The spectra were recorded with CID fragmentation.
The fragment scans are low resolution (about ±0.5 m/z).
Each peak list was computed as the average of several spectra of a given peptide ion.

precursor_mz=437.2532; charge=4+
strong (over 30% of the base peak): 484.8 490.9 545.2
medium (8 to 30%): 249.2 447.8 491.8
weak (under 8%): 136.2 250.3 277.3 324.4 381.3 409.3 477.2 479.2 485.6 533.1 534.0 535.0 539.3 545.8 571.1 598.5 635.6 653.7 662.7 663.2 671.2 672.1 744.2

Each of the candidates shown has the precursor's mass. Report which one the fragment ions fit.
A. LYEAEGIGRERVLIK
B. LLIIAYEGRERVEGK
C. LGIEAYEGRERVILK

Best fit: A
Matched b and y ion counts: 14 for A, 2 for B and 5 for C.

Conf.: 99%
Fragment matches:
mz,ion
249.2,a2
277.3,b2
447.8,y12(3+)
484.8,y13-H2O(3+)
490.9,y13(3+)
545.2,y14(3+)
671.2,y12(2+)
744.2,b13(2+)